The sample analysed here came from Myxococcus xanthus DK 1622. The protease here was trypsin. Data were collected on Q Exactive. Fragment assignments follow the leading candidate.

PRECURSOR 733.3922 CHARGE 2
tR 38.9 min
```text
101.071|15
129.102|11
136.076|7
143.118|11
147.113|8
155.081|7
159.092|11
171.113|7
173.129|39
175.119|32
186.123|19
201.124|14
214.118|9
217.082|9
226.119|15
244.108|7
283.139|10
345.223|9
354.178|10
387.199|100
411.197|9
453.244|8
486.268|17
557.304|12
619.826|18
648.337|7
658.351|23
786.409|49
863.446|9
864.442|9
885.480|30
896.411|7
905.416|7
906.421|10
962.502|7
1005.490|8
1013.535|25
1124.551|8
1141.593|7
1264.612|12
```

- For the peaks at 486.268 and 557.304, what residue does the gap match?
  With a residue mass of 71.037, alanine (A) matches the gap of 71.036.

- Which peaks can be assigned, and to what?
  y1 (175.119) | y3 (387.199) | y4 (486.268) | y5 (557.304) | y6 (658.351) | y7 (786.409) | y8 (885.480) | y9 (1013.535) | y10 (1141.593) | y11++ (619.826) | y12++ (648.337) | b2 (171.113) | b5 (453.244) | b10-H2O (962.502) | a2 (143.118) | internal GP (155.081) | internal PQ (226.119) | internal GPQ (283.139) | internal PQQ (354.178) | internal GPQQ (411.197) | immonium Q (101.071)

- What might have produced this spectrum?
  #1 GLGPQQVQTAVPDR, 99%

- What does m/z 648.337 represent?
  The ion y12++ gives the peak at m/z 648.337; it corresponds to the last 12 residues (GPQQVQTAVPDR), charge 2+.

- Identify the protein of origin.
  Uncharacterized protein (MXAN_5626, Q1D0Q8), residues 183 to 196.

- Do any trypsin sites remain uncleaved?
  It has none.

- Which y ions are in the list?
  y1, y3, y4, y5, y6, y7, y8, y9, y10, y11 and y12.